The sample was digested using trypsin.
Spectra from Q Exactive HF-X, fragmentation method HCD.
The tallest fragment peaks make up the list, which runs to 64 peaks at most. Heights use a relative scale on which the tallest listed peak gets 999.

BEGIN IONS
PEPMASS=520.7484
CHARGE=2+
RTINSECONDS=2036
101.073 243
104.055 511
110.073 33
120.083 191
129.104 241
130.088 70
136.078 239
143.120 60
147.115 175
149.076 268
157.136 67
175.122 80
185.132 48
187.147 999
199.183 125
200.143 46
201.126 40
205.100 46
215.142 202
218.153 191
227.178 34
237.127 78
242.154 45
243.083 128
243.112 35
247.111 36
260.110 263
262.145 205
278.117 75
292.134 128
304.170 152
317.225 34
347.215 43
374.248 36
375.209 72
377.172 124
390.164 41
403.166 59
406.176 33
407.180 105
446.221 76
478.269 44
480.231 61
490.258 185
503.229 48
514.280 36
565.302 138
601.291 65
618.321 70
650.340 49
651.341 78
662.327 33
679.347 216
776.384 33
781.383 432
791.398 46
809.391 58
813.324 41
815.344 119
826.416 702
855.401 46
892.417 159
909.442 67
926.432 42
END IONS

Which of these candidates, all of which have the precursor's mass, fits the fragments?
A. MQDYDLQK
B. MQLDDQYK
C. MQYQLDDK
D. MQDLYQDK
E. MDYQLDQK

Choice C (MQYQLDDK). Matched b and y ions per candidate: 4 for A, 4 for B, 8 for C, 5 for D and 2 for E.

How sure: near certain
Ion assignments: 104.055: immonium M | 781.383: y6 | 260.110: b2 | 101.073: immonium Q | 129.104: y1-18 | 136.078: immonium Y | 262.145: y2 | 490.258: y4 | 147.115: y1 | 892.417: y7-17 | 243.083: b2-17 | 377.172: y3 | 446.221: y7-18^2+ | 618.321: y5 | 130.088: y1-17 | 909.442: y7 | 601.291: y5-17